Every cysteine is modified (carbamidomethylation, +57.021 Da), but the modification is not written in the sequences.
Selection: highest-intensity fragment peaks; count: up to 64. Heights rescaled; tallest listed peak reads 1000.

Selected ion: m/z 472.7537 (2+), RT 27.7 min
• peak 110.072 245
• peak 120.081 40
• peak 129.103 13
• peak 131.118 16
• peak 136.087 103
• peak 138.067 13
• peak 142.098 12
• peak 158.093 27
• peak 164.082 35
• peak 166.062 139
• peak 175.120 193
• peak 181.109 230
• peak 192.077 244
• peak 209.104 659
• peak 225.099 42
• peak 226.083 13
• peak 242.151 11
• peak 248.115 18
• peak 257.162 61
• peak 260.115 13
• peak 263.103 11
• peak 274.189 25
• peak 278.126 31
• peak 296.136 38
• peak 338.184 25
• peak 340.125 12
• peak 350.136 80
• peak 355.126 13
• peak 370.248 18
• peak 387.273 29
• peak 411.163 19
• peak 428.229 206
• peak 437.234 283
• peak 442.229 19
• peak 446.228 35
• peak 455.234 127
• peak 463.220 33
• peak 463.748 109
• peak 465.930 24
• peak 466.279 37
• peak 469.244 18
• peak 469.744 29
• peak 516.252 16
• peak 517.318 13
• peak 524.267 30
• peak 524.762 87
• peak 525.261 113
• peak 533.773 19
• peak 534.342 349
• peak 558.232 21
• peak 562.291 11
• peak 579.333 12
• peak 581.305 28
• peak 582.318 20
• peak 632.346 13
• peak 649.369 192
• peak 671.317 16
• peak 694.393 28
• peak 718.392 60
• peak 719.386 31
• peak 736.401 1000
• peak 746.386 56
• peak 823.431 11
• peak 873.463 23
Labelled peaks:
175.12: y1 +R
274.19: y2 +V
387.27: y3 +I
534.34: y4 +F
649.37: y5 +D
736.40: y6 +S
873.46: y7 +H
437.23: y7^2
209.10: b2 +AH
296.14: b3 +S
411.16: b4 +D
558.23: b5 +F
671.32: b6 +I
158.09: y1-17
257.16: y2-17
370.25: y3-17
517.32: y4-17
632.35: y5-17
718.39: y6-18
428.23: y7-18^2
278.13: b3-18
181.11: a2
463.75: prec-18^2
225.10: int(HS)
263.10: int(DF)
340.13: int(HSD)
350.14: int(SDF)
463.22: int(SDFI)
110.07: imm H
120.08: imm F
Leading candidate: AHSDFIVR, very high
Mods: none | Molecular formula: C42H65N13O12 | Calculated monoisotopic mass: 943.4876 Da | Precursor error: +5.6 ppm | Share of listed intensity explained: 74% | Protein: cGMP-dependent protein kinase 1 (PRKG1, Q13976) | Protein's organism: Homo sapiens

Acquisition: Species sampled: Homo sapiens. The fragments were produced by HCD.